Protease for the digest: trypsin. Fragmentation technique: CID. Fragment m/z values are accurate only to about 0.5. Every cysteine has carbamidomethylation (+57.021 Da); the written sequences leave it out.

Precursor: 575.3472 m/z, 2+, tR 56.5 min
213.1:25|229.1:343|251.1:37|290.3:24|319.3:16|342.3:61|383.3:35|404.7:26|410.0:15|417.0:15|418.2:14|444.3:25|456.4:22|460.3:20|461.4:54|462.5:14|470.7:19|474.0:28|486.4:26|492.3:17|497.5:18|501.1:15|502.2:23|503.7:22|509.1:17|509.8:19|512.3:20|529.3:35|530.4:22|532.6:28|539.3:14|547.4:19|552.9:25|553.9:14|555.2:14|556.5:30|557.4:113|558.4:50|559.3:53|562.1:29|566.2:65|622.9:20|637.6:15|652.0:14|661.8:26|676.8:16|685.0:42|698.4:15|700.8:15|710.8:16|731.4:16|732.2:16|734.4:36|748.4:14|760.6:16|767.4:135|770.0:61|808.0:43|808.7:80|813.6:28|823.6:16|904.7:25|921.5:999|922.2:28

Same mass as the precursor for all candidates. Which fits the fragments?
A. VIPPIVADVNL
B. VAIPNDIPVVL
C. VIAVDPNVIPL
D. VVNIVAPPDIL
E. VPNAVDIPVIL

Option C. The b and y ions that match come to 3 for A, 0 for B, 9 for C, 1 for D and 0 for E.

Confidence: 0.99
Peak identities:
213.1: b2
229.1: y2
342.3: y3
383.3: b4
767.4: y7
904.7: b9-17
921.5: b9